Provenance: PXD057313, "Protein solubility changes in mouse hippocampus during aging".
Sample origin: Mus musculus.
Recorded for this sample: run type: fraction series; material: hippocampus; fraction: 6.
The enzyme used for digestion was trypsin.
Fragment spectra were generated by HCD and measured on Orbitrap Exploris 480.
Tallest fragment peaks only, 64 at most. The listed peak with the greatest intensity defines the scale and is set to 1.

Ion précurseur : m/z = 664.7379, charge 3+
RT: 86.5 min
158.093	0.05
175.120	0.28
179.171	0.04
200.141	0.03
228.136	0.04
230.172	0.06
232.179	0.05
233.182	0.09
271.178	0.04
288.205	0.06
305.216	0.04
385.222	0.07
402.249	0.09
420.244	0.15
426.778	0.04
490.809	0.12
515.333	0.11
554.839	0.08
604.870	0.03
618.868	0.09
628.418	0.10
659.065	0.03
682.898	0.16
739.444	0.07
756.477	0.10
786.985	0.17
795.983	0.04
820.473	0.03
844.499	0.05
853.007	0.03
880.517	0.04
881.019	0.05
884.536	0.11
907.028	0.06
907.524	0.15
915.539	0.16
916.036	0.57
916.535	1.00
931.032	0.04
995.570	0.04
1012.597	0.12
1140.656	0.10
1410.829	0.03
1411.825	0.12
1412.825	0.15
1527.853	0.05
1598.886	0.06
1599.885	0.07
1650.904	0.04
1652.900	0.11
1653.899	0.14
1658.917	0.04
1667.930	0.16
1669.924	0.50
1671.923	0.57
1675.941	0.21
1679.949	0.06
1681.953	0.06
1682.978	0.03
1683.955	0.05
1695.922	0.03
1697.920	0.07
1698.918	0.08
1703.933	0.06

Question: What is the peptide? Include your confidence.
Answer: (+304.21)-DK(+304.21)QQQQLLNLR (prob. 99%)

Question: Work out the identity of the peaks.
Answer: y1-NH3 (158.09) | y1 (175.12) | y2-NH3 (271.18) | y2 (288.21) | cleaved tag (305.22) | y3-NH3 (385.22) | y3 (402.25) | b1 (420.24) | b2++ (426.78) | b3++ (490.81) | y4 (515.33) | b4++ (554.84) | b5++ (618.87) | y5 (628.42) | p-NH3+++ (659.07) | b6++ (682.90) | b7++ (739.44) | y6 (756.48) | y10++ (786.99) | b8++ (795.98) | b9-NH3++ (844.50) | b9++ (853.01) | y7 (884.54) | y8-NH3 (995.57) | y8 (1012.60) | y9 (1140.66)

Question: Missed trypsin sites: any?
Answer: 1, on the C-terminal side of K2.

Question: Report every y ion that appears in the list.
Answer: y1, y2, y3, y4, y5, y6, y7, y8, y9 and y10.

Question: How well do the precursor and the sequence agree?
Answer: m/z calculated: 664.7330. Resulting error: +7.3 ppm.